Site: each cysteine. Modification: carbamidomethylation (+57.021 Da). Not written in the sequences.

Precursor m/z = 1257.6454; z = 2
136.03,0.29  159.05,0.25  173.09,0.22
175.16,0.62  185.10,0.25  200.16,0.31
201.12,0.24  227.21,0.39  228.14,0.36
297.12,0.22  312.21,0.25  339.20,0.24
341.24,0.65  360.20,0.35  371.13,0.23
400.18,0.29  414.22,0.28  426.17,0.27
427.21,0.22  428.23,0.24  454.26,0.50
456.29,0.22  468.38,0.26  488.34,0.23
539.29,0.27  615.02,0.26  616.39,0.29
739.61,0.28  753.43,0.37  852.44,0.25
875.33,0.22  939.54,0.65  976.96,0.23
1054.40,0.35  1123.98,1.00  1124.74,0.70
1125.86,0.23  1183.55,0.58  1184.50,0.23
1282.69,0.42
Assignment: LLNLSENATYLVEDGEHQSILR
Est. probability: 0.99
PTMs: none | Formula: C109H176N30O38 | Calculated mass: 2513.2762 Da | Precursor mass error: +0.0 ppm | Matched intensity: 41% | Cleavages seen: 11 of 21 | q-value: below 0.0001 | Source protein: Aminoglycoside phosphotransferase (MSMEG_0270, A0QP47) | Protein positions: 28-49 | Protein's organism: Mycolicibacterium smegmatis | Residues the ladder does not order: S5-L11, G15-E16, S19-L21
Fragment annotation:
immonium Y 136.03
y1 175.16
b2 227.21
b3 341.24
b4 454.26
y4 488.34
y5 616.39
y6 753.43
y8 939.54
y9 1054.40
y10 1183.55
y10 13C 1184.50
y11 1282.69

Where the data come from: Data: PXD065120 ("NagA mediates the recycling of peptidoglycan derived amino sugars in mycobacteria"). The material is from Mycolicibacterium smegmatis. Experimental condition: material: whole cells; medium: Middlebrook 7H9; time: mid-exponential phase (OD600 0.8); genotype: nagA deletion mutant. The sample was digested using trypsin. Note that the instrument was Orbitrap Fusion. The fragment scans are low resolution (about ±0.5 m/z).